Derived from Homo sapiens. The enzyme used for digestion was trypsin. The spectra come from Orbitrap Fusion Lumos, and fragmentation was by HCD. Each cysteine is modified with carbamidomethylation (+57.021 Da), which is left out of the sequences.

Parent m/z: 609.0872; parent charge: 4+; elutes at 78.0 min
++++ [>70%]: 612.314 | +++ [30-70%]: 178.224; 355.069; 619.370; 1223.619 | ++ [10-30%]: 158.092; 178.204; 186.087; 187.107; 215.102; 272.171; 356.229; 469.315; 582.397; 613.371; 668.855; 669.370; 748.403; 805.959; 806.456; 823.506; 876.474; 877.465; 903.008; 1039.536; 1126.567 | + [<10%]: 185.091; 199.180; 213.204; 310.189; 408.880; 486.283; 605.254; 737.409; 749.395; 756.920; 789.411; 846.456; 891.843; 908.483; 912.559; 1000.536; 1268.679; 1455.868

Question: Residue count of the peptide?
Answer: A total of 21 residues.

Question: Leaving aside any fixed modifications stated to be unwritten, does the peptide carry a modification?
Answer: Yep: a diglycine remnant of ubiquitin on K9.

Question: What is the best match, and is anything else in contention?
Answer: {"NASGSVILK(+114.04)ILPSYQEPHLPR": "confident, 99%"}

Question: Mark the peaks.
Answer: 612.314 (y10^2), 619.370 (y5), 1223.619 (y10), 187.107 (internal SV), 668.855 (y11^2), 469.315 (internal ILK(+114.04)), 158.092 (a2), 1126.567 (y9), 272.171 (y2), 186.087 (b2), 582.397 (internal ILK(+114.04)I), 1039.536 (y8), 876.474 (y7), 903.008 (y14^2), 356.229 (internal LK(+114.04)), 605.254 (internal PSYQE), 185.091 (internal PS), 310.189 (y5^2)